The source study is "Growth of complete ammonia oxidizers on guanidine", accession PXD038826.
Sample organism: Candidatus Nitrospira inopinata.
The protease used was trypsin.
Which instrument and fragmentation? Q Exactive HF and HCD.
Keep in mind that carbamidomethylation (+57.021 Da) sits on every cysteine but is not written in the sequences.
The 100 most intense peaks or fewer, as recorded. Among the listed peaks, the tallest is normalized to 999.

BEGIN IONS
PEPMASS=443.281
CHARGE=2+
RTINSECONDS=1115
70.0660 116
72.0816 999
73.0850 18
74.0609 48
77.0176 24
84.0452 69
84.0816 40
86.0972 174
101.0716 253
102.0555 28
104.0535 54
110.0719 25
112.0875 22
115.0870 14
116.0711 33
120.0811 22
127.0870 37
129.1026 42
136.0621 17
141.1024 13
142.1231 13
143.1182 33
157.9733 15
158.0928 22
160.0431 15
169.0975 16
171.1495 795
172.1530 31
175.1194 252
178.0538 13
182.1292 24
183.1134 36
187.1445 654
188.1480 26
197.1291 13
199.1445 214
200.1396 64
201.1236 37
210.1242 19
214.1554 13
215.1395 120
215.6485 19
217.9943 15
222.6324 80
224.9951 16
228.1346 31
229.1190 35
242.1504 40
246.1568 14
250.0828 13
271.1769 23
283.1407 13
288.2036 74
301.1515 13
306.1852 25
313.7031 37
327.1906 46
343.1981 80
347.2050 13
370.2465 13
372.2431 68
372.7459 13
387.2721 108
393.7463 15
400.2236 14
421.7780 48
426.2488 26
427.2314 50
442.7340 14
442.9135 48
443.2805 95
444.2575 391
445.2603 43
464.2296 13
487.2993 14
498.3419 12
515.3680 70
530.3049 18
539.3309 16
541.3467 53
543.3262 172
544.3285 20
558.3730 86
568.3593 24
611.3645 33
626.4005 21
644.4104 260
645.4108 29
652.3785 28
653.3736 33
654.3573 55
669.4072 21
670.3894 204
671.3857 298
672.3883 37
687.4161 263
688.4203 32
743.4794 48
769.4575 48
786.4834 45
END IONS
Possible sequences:
  VVEVLK(+43.01)R | likely
  VVEVK(+43.01)LR | long shot
The peaks leave doubt about the order of one residue pair.
Neutral mass: 884.547 Da
Annotation under the best match: 72.0816: Imm-V | 171.1495: a2 | 687.4161: y5 | 175.1194: y1 | 199.1445: b2 | 670.3894: y5-NH3 | 86.0972: Imm-L/I | 443.2805: p^2 | 558.3730: y4 | 84.0452: Imm-E-H2O | 541.3467: y4-NH3 | 769.4575: y6-NH3 | 786.4834: y6 | 201.1236: int(VE-CO) | 229.1190: int(VE) | 688.4203: y5+i | 172.1530: a2+i | 102.0555: Imm-E | 271.1769: y4-NH3^2 | 112.0875: Imm-R-NH3 | 158.0928: y1-NH3 | 669.4072: y5-H2O | 73.0850: Imm-V+i | 393.7463: y6^2